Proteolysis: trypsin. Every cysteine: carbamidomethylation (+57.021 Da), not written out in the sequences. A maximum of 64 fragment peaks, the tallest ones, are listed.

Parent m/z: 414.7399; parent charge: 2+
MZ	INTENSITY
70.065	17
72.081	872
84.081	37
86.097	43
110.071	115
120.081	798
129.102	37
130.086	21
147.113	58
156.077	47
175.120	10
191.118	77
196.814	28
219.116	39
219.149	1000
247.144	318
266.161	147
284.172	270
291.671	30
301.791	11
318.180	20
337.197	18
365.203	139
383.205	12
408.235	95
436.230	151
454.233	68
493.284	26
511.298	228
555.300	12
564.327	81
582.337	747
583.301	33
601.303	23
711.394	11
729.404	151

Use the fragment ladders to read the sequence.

The precursor, m/z 414.7399 with charge state 2+, has neutral mass 827.465 Da.

Starting from water plus a proton (19.018), the y series reads from the C-terminus:
y1 147.113: +128.095 = K
y2 284.172: +137.059 = H
y ion 511.298: +227.126 = a mass that would fit A + R, or L/I + N, or Q + V
y ion 582.337: +71.039 = A
y ion 729.404: +147.067 = F
Final y -> MH+: 99.07 = V

Take a proton (1.007) as the start and read the b series from the N-terminus:
b2 247.144: +246.137 = a mass that would fit F + V
b3 318.180: +71.036 = A

From these steps alone: VFA[227.126]HK.

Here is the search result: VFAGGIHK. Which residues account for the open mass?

227.126: GGI, 227.127 by calculation
The whole peptide comes to 827.465 Da, against 827.465 measured.

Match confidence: 99%
Annotated peaks: 72.081 (imm V) | 84.081 (imm K-NH3) | 86.097 (imm L/I) | 110.071 (imm H) | 120.081 (imm F) | 129.102 (y1-H2O) | 130.086 (y1-NH3) | 147.113 (y1) | 219.149 (a2) | 247.144 (b2) | 266.161 (y2-H2O) | 284.172 (y2) | 291.671 (y6++) | 318.180 (b3) | 365.203 (y7++) | 511.298 (y5) | 582.337 (y6) | 729.404 (y7)